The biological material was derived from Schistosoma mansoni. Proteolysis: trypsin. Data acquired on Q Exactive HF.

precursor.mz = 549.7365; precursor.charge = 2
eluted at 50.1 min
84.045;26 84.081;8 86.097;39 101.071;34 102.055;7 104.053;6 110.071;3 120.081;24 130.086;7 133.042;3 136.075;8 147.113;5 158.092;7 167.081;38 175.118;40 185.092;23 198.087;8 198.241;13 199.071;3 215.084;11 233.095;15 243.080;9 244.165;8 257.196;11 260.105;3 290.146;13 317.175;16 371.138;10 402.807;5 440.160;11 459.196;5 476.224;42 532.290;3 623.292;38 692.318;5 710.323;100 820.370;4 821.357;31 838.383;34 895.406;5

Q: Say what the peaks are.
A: 175.118 y1 +R; 290.146 y2 +D; 476.224 y3 +W; 623.292 y4 +F; 710.323 y5 +S; 838.383 y6 +Q; 158.092 y1-NH3; 459.196 y3-NH3; 692.318 y5-H2O; 820.370 y6-H2O; 821.357 y6-NH3; 243.080 b2-H2O; 371.138 b3-H2O; 102.055 a1; 233.095 a2; 260.105 internal MQ; 84.045 imm(E-H2O); 101.071 imm(Q); 104.053 imm(M); 120.081 imm(F)

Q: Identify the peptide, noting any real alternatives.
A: {"EMQSFWDR": "confident, 99%"}